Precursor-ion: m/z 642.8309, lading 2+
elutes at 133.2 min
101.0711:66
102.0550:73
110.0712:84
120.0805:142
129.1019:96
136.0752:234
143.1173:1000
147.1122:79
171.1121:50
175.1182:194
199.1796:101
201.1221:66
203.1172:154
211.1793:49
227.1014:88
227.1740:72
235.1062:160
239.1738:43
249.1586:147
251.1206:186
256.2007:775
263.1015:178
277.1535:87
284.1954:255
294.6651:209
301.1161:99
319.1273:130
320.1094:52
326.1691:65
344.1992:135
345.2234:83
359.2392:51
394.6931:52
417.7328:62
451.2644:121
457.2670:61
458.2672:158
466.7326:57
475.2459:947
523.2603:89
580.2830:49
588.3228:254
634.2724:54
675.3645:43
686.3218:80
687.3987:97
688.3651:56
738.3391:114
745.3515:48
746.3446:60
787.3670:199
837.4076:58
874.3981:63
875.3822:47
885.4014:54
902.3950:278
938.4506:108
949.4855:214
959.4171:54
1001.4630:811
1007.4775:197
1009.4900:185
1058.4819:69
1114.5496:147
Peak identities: {"y1": 175.12, "y5": 523.26, "y6": 686.32, "y7": 787.37, "y8": 902.40, "y9": 1001.46, "y10": 1114.55, "b1": 171.11, "b2": 284.20, "a1": 143.12, "a2": 256.20, "YA internal": 235.11, "Imm-Y": 136.08}
Best match: [Carbamidomethyl]-IIVDTYGGYAR (80%)

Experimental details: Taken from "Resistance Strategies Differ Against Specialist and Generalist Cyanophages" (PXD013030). Digestion protease: trypsin. Fragment spectra were generated by HCD and measured on Q Exactive.